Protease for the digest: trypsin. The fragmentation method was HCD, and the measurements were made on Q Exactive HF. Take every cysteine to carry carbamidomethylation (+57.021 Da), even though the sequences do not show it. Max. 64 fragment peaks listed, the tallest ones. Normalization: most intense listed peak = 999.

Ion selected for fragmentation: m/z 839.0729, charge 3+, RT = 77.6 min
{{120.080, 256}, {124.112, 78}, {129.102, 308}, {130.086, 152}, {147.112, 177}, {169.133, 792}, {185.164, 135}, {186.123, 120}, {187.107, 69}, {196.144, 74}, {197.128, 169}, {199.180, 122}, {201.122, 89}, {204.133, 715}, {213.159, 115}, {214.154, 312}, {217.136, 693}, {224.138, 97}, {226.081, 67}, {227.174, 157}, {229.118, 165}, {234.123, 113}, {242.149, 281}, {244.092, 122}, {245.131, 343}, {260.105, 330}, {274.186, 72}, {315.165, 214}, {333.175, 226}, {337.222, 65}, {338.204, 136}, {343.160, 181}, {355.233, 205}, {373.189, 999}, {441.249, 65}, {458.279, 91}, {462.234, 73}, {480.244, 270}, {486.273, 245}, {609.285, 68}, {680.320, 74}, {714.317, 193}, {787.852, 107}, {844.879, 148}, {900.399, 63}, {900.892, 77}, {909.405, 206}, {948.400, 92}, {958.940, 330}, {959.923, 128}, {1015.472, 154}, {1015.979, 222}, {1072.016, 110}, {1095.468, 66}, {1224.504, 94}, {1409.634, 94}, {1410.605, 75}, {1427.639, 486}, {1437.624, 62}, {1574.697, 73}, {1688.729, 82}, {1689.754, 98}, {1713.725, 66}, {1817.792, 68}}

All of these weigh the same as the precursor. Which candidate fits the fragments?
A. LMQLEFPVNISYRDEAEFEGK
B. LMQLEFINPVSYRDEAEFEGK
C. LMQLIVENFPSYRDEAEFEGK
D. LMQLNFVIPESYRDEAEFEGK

C = LMQLIVENFPSYRDEAEFEGK.

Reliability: confident, 99%
Assignments: 147.112 = y1+, 204.133 = y2+, 333.175 = y3+, 480.244 = y4+, 609.285 = y5+, 680.320 = y6+, 1427.639 = y12+, 714.317 = y12++, 1574.697 = y13+, 787.852 = y13++, 844.879 = y14++, 1817.792 = y15+, 909.405 = y15++, 958.940 = y16++, 1015.472 = y17++, 1072.016 = y18++, 245.131 = b2+, 373.189 = b3+, 486.273 = b4+, 129.102 = y1-H2O+, 130.086 = y1-NH3+, 186.123 = y2-H2O+, 187.107 = y2-NH3+, 315.165 = y3-H2O+, 462.234 = y4-H2O+, 1409.634 = y12-H2O+, 1410.605 = y12-NH3+, 900.399 = y15-H2O++, 900.892 = y15-NH3++, 217.136 = a2+, 458.279 = a4+, 185.164 = int IV-CO, 199.180 = int LI-CO, 201.122 = int VE-CO, 213.159 = int IV, 214.154 = int QL-CO, 226.081 = int EN-H2O, 227.174 = int LI, 229.118 = int VE, 242.149 = int QL, 244.092 = int EN, 260.105 = int MQ, 343.160 = int VEN, 355.233 = int QLI, 120.080 = imm F, 1015.979 = y17++ isotope